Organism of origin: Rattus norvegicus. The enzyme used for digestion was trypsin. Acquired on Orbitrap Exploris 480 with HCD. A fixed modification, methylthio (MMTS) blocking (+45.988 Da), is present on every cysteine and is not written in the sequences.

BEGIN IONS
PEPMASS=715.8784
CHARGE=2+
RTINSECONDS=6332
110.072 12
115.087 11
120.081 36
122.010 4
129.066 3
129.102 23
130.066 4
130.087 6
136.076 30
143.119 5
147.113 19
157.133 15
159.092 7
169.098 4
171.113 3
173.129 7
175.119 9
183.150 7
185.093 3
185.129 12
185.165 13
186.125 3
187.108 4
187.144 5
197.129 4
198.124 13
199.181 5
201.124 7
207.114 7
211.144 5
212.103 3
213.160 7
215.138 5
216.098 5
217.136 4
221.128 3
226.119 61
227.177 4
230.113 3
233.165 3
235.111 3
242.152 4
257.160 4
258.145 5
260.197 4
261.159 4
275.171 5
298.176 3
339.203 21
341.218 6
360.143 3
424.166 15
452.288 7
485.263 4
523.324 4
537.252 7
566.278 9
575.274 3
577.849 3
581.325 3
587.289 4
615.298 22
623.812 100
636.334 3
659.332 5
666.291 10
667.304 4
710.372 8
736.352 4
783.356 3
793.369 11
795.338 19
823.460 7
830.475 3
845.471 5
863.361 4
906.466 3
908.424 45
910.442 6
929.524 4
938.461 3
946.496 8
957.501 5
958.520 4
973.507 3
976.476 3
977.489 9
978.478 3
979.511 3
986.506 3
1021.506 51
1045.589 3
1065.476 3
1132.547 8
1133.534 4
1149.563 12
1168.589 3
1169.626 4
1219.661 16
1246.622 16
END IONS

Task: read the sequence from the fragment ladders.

Charge 2+ and m/z 715.8784 put the neutral mass of the precursor at 1429.742 Da.

y ions: C-terminus first, starting mass water plus a proton (19.018):
y1 147.113: +128.095 = K
y2 275.171: +128.058 = Q
y3 424.166: +148.995 = C(+45.99)
y4 537.252: +113.086 = L/I
y5 666.291: +129.039 = E
y6 795.338: +129.047 = E
y7 908.424: +113.086 = L/I
y8 1021.506: +113.082 = L/I
y9 1149.563: +128.057 = Q
y10 1246.622: +97.059 = P
Last y ion to MH+: 184.13 = a gap that fits A + L/I (order open)

b series (read from the N-terminus; start 1.007, a proton):
b2 185.129: +184.122 = a gap that fits A + L/I (order open)
b ion 523.324: +338.195 = residues left unassigned

From these steps alone: {184.122}PQLLEELCQK. L is written for L/I.

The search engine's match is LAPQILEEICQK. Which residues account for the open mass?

184.122 Da is LA, whose residues add up to 184.121.
Peptide mass: 1429.731 Da (calculated).

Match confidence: 99%
Explained peaks:
| m/z | ion |
|---|---|
| 129.102 | y1-H2O |
| 130.087 | y1-NH3 |
| 147.113 | y1 |
| 157.133 | a2 |
| 169.098 | int. AP |
| 185.129 | b2 |
| 198.124 | int. PQ-CO |
| 199.181 | int. IL-CO |
| 226.119 | int. PQ |
| 227.177 | int. IL |
| 242.152 | int. QI |
| 257.160 | y2-H2O |
| 258.145 | y2-NH3 |
| 275.171 | y2 |
| 339.203 | int. PQI |
| 424.166 | y3 |
| 452.288 | int. PQIL |
| 485.263 | int. ILEE |
| 523.324 | b5 |
| 537.252 | y4 |
| 566.278 | y9-H2O^2 |
| 581.325 | int. PQILE |
| 615.298 | y10-NH3^2 |
| 623.812 | y10^2 |
| 659.332 | y11^2 |
| 666.291 | y5 |
| 710.372 | int. PQILEE |
| 795.338 | y6 |
| 908.424 | y7 |
| 1021.506 | y8 |
| 1132.547 | y9-NH3 |
| 1149.563 | y9 |
| 1246.622 | y10 |